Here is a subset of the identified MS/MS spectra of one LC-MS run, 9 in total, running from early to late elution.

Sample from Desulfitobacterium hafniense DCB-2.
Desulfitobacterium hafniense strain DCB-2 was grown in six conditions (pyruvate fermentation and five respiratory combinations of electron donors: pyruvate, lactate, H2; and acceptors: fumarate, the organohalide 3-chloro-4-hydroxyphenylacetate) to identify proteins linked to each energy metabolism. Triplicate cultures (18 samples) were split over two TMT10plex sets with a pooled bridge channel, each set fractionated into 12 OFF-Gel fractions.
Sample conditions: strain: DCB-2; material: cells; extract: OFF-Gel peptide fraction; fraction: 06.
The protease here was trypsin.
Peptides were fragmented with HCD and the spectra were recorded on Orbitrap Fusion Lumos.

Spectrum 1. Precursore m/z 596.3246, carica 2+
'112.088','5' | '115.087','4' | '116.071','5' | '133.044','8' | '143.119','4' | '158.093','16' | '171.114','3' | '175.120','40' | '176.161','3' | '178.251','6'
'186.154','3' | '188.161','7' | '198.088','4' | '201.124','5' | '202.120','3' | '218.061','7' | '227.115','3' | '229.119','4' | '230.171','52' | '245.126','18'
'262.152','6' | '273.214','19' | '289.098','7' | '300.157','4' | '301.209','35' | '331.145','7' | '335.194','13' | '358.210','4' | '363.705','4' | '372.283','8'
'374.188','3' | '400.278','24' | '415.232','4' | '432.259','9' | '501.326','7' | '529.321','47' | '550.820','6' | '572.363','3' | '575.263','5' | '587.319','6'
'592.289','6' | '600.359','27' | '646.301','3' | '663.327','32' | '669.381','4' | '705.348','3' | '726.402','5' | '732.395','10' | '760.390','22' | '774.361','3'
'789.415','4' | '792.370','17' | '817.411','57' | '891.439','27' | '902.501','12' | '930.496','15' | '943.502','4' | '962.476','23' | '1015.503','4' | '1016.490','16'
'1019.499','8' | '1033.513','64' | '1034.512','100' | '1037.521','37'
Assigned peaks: 175.120 -> y1 | 262.152 -> y2 | 432.259 -> y4 | 592.289 -> y5 | 663.327 -> y6 | 792.370 -> y7 | 891.439 -> y8 | 301.209 -> b1 | 400.278 -> b2 | 529.321 -> b3 | 600.359 -> b4 | 760.390 -> b5 | 817.411 -> b6 | 930.496 -> b7 | 158.093 -> y1-NH3 | 245.126 -> y2-NH3 | 358.210 -> y3-NH3 | 415.232 -> y4-NH3 | 575.263 -> y5-NH3 | 646.301 -> y6-NH3 | 774.361 -> y7-H2O | 273.214 -> a1 | 372.283 -> a2 | 501.326 -> a3 | 572.363 -> a4 | 732.395 -> a5 | 789.415 -> a6 | 902.501 -> a7 | 587.319 -> precursor-H2O²⁺ | 143.119 -> internal-GL-CO | 171.114 -> internal-GL | 201.124 -> internal-LS | 218.061 -> internal-C(+57.02)G | 229.119 -> internal-VE | 289.098 -> internal-AC(+57.02)G | 300.157 -> internal-VEA | 331.145 -> internal-C(+57.02)GL | 112.088 -> immonium R-NH3 | 133.044 -> immonium C(cam) | 230.171 -> tag ion
Best match: (+229.16)-AVEAC(+57.02)GLSR
Probability correct: 0.99
Elemental formula: C46[13C]4H87N14[15N]O16S
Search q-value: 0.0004

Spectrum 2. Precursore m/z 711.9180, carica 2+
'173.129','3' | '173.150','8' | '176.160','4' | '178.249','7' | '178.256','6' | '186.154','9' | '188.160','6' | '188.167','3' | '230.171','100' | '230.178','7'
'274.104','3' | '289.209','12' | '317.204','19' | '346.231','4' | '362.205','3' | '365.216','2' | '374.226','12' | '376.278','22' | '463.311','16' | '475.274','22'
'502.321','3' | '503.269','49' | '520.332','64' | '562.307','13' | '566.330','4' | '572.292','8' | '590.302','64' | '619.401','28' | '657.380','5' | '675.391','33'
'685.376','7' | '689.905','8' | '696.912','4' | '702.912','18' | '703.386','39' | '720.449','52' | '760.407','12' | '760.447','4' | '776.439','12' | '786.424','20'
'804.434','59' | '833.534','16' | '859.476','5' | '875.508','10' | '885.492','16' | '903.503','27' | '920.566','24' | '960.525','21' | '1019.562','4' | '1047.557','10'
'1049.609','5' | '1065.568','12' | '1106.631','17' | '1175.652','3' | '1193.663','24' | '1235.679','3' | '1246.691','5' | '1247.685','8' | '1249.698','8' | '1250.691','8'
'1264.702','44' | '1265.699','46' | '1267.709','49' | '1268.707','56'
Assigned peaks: 376.278 -> y1 | 463.311 -> y2 | 520.332 -> y3 | 619.401 -> y4 | 720.449 -> y5 | 833.534 -> y6 | 920.566 -> y7 | 1049.609 -> y8 | 1106.631 -> y9 | 317.204 -> b1 | 374.226 -> b2 | 503.269 -> b3 | 590.302 -> b4 | 703.386 -> b5 | 804.434 -> b6 | 903.503 -> b7 | 960.525 -> b8 | 1047.557 -> b9 | 502.321 -> y3-H2O | 572.292 -> b4-H2O | 685.376 -> b5-H2O | 786.424 -> b6-H2O | 885.492 -> b7-H2O | 289.209 -> a1 | 346.231 -> a2 | 475.274 -> a3 | 562.307 -> a4 | 675.391 -> a5 | 776.439 -> a6 | 875.508 -> a7 | 1019.562 -> a9 | 702.912 -> precursor-H2O²⁺ | 274.104 -> internal-GES | 230.171 -> tag ion
Best match: (+229.16)-SGESITVGSK(+229.16)
Probability correct: 0.99
Elemental formula: C55[13C]8H109N13[15N]2O21
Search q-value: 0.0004

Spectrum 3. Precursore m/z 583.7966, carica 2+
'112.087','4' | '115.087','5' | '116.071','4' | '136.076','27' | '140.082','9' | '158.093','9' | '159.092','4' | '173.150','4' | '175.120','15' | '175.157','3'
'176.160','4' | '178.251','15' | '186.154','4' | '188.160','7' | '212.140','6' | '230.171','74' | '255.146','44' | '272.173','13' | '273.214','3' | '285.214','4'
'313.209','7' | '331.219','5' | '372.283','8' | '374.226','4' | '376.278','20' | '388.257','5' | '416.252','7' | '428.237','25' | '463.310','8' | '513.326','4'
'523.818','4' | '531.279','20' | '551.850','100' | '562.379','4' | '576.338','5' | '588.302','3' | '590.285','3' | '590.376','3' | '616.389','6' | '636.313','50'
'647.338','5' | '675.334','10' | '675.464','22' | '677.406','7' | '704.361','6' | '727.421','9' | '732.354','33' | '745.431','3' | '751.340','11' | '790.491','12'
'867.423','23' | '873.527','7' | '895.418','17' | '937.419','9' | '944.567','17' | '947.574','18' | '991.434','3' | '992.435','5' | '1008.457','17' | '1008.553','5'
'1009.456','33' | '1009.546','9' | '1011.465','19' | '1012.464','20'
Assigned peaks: 175.120 -> y1 | 272.173 -> y2 | 636.313 -> y6 | 751.340 -> y7 | 416.252 -> b1 | 531.279 -> b2 | 588.302 -> b3 | 675.334 -> b4 | 732.354 -> b5 | 895.418 -> b6 | 158.093 -> y1-NH3 | 255.146 -> y2-NH3 | 388.257 -> a1 | 647.338 -> a4 | 704.361 -> a5 | 867.423 -> a6 | 112.087 -> immonium R-NH3 | 136.076 -> immonium Y | 159.092 -> immonium W | 230.171 -> tag ion
Best match: (+229.16)-WDGSGYPR
Probability correct: 0.99
Elemental formula: C50[13C]4H76N13[15N]O15
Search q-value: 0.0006

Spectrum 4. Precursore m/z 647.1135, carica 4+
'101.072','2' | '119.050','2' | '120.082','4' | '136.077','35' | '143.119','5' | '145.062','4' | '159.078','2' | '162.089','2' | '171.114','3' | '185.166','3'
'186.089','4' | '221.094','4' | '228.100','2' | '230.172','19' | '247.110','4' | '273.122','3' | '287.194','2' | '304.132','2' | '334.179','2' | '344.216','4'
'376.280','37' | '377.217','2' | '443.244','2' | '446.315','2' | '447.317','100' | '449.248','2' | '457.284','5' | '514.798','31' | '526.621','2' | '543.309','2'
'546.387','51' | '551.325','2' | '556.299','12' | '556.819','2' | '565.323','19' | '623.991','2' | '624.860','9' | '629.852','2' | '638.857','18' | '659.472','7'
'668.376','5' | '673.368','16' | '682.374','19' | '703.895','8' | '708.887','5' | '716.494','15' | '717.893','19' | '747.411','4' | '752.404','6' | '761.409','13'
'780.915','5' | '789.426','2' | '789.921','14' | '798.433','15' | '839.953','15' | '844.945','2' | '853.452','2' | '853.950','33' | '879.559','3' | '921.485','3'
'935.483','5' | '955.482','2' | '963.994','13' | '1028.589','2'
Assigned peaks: 376.280 -> y1 | 447.317 -> y2 | 546.387 -> y3 | 659.472 -> y4 | 716.494 -> y5 | 879.559 -> y6 | 287.194 -> b1 | 344.216 -> b2 | 556.299 -> b4 | 457.284 -> b5²⁺ | 1028.589 -> b6 | 514.798 -> b6²⁺ | 565.323 -> b7²⁺ | 638.857 -> b8²⁺ | 682.374 -> b9²⁺ | 717.893 -> b10²⁺ | 761.409 -> b11²⁺ | 789.921 -> b12²⁺ | 853.950 -> b13²⁺ | 935.483 -> b14²⁺ | 963.994 -> b15²⁺ | 629.852 -> b8-H2O²⁺ | 673.368 -> b9-H2O²⁺ | 708.887 -> b10-H2O²⁺ | 752.404 -> b11-H2O²⁺ | 780.915 -> b12-H2O²⁺ | 844.945 -> b13-H2O²⁺ | 955.482 -> b15-NH3²⁺ | 143.119 -> internal-GL-CO | 145.062 -> internal-SG | 159.078 -> internal-SA | 171.114 -> internal-GL | 186.089 -> internal-GQ | 221.094 -> internal-YG | 273.122 -> internal-SGQ | 334.179 -> internal-YGL | 101.072 -> immonium Q | 120.082 -> immonium F | 136.077 -> immonium Y | 230.172 -> tag ion
Best match: (+229.16)-GGPDK(+229.16)DTFSASGQYGLVAK(+229.16)
Probability correct: 0.99
Elemental formula: C107[13C]12H188N25[15N]3O35
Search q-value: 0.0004

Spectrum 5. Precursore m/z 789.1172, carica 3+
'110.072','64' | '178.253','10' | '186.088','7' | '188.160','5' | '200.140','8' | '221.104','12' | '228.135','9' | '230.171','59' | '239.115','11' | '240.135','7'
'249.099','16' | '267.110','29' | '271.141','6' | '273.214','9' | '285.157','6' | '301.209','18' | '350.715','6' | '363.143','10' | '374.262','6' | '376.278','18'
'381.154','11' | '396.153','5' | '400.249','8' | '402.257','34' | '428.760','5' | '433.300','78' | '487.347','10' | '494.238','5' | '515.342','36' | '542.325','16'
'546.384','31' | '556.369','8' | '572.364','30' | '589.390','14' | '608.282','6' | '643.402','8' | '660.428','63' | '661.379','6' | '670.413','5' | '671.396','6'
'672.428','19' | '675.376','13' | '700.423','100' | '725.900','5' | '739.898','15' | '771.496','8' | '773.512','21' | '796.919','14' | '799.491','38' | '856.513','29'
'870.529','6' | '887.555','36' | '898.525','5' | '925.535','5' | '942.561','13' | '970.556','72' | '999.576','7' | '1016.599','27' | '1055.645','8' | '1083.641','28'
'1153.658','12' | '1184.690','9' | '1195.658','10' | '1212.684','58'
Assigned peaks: 376.278 -> y1 | 433.300 -> y2 | 546.384 -> y3 | 660.428 -> y4 | 773.512 -> y5 | 887.555 -> y6 | 1016.599 -> y7 | 1153.658 -> y8 | 301.209 -> b1 | 402.257 -> b2 | 515.342 -> b3 | 572.364 -> b4 | 700.423 -> b5 | 799.491 -> b6 | 856.513 -> b7 | 970.556 -> b8 | 1083.641 -> b9 | 1212.684 -> b10 | 675.376 -> b11²⁺ | 739.898 -> b12²⁺ | 796.919 -> b13²⁺ | 643.402 -> y4-NH3 | 870.529 -> y6-NH3 | 999.576 -> y7-NH3 | 1195.658 -> b10-NH3 | 273.214 -> a1 | 374.262 -> a2 | 487.347 -> a3 | 672.428 -> a5 | 771.496 -> a6 | 942.561 -> a8 | 1055.645 -> a9 | 1184.690 -> a10 | 186.088 -> internal-GQ | 200.140 -> internal-QV-CO | 228.135 -> internal-QV | 239.115 -> internal-EH-CO | 249.099 -> internal-EH-H2O | 267.110 -> internal-EH | 271.141 -> internal-VGN | 285.157 -> internal-GQV | 363.143 -> internal-HEN-H2O | 381.154 -> internal-HEN | 396.153 -> internal-EHE | 494.238 -> internal-NLEH | 110.072 -> immonium H | 230.171 -> tag ion
Best match: (+229.16)-ATIGQVGNLEHENINIGK(+229.16)
Probability correct: 0.99
Elemental formula: C97[13C]8H175N27[15N]2O32
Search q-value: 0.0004

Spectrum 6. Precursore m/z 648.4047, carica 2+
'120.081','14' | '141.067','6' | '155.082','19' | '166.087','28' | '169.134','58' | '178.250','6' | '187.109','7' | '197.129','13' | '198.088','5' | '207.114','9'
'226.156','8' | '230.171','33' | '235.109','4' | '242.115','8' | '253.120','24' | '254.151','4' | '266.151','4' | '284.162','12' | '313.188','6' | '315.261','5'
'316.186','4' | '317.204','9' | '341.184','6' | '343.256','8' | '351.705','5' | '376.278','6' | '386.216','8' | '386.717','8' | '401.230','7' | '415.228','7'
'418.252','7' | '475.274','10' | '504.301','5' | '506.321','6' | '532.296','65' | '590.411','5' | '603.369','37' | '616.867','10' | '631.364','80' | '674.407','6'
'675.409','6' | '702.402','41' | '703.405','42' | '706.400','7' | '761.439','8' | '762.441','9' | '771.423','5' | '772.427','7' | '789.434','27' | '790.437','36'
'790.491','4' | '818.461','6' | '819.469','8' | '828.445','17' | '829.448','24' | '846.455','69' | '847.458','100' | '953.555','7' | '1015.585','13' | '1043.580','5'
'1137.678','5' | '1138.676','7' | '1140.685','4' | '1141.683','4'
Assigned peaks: 376.278 -> y1 | 590.411 -> y3 | 790.491 -> y5 | 953.555 -> y6 | 343.256 -> b1 | 506.321 -> b2 | 706.400 -> b4 | 315.261 -> a1 | 230.171 -> tag ion
Best match: (+229.16)-LYAELTK(+229.16)
Probability correct: 0.90
Elemental formula: C55[13C]8H104N10[15N]2O16
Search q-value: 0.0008

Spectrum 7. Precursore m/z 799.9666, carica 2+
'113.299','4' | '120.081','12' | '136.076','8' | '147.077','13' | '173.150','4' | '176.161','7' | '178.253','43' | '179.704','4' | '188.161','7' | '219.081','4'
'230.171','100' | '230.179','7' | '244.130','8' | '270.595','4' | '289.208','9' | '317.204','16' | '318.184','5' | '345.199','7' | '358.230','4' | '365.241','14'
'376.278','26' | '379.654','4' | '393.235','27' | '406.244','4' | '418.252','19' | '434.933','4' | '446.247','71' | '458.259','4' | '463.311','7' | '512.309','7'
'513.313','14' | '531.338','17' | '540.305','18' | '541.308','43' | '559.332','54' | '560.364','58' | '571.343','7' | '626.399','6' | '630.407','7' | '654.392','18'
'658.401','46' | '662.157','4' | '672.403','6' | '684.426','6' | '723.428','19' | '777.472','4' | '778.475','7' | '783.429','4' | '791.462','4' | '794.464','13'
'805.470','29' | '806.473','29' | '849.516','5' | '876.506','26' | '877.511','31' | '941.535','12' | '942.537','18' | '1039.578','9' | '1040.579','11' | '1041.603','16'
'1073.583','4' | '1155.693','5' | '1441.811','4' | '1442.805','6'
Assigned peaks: 376.278 -> y1 | 463.311 -> y2 | 560.364 -> y3 | 723.428 -> y4 | 794.464 -> y5 | 941.535 -> y6 | 317.204 -> b1 | 446.247 -> b2 | 559.332 -> b3 | 658.401 -> b4 | 805.470 -> b5 | 876.506 -> b6 | 1039.578 -> b7 | 289.208 -> a1 | 418.252 -> a2 | 531.338 -> a3 | 630.407 -> a4 | 777.472 -> a5 | 318.184 -> internal-VFA | 120.081 -> immonium F | 136.076 -> immonium Y | 230.171 -> tag ion | 806.473 -> b5 M+1 | 1040.579 -> b7 M+1
Best match: (+229.16)-SEIVFAYPSK(+229.16)
Probability correct: 0.99
Elemental formula: C70[13C]8H121N13[15N]2O20
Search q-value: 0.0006

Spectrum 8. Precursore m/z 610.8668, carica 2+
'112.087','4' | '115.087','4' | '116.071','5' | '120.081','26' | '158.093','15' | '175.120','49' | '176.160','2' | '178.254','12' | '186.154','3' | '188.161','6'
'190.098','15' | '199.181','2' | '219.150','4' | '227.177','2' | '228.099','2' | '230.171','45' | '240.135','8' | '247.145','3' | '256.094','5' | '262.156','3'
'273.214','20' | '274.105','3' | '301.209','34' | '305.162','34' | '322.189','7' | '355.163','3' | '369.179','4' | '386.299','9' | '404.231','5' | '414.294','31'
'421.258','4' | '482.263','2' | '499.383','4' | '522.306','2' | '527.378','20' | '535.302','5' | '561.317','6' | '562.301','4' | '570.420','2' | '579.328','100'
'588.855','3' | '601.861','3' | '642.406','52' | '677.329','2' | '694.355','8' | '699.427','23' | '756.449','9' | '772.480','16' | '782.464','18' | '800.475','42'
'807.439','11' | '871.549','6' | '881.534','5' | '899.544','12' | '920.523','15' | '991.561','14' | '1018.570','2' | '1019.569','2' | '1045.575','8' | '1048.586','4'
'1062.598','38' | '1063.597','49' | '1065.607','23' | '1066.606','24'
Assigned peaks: 175.120 -> y1 | 322.189 -> y2 | 421.258 -> y3 | 522.306 -> y4 | 579.328 -> y5 | 694.355 -> y6 | 807.439 -> y7 | 920.523 -> y8 | 301.209 -> b1 | 414.294 -> b2 | 527.378 -> b3 | 642.406 -> b4 | 699.427 -> b5 | 800.475 -> b6 | 899.544 -> b7 | 158.093 -> y1-NH3 | 305.162 -> y2-NH3 | 404.231 -> y3-NH3 | 561.317 -> y5-H2O | 562.301 -> y5-NH3 | 677.329 -> y6-NH3 | 782.464 -> b6-H2O | 881.534 -> b7-H2O | 273.214 -> a1 | 386.299 -> a2 | 499.383 -> a3 | 772.480 -> a6 | 871.549 -> a7 | 601.861 -> precursor-H2O²⁺ | 199.181 -> internal-LL-CO | 219.150 -> internal-VF-CO | 227.177 -> internal-LL | 247.145 -> internal-VF | 256.094 -> internal-DGT-H2O | 274.105 -> internal-DGT | 112.087 -> immonium R-NH3 | 120.081 -> immonium F | 230.171 -> tag ion
Best match: (+229.16)-ALLDGTVFR
Probability correct: 0.99
Elemental formula: C53[13C]4H94N13[15N]O15
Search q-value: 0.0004

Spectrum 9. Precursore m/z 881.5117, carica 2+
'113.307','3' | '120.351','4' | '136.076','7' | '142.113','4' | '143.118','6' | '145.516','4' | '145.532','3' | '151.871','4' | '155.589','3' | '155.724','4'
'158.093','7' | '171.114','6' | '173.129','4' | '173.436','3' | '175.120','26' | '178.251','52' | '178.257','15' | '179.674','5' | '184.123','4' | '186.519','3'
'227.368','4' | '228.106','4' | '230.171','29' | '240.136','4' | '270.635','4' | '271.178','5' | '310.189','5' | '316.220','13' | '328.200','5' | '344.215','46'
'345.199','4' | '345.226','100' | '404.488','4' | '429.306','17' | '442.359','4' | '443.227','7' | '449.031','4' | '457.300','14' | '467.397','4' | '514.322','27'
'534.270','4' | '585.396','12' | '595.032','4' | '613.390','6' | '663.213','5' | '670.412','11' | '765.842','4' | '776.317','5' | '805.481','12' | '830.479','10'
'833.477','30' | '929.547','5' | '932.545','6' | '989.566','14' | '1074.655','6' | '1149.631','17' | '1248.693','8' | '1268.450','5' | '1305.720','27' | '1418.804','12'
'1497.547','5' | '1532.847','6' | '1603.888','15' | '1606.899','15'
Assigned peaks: 175.120 -> y1 | 345.226 -> y3 | 830.479 -> y8 | 929.547 -> y9 | 1149.631 -> y11 | 1248.693 -> y12 | 1305.720 -> y13 | 1418.804 -> y14 | 344.215 -> b1 | 457.300 -> b2 | 514.322 -> b3 | 613.390 -> b4 | 670.412 -> b5 | 833.477 -> b6 | 932.545 -> b7 | 989.566 -> b8 | 158.093 -> y1-NH3 | 271.178 -> y2-NH3 | 328.200 -> y3-NH3 | 443.227 -> y4-NH3 | 316.220 -> a1 | 429.306 -> a2 | 585.396 -> a4 | 805.481 -> a6 | 143.118 -> internal-IG-CO | 171.114 -> internal-IG | 136.076 -> immonium Y | 230.171 -> tag ion
Best match: (+229.16)-NIGVGYVGISLDGLR
Probability correct: 0.99
Elemental formula: C76[13C]4H133N20[15N]O23
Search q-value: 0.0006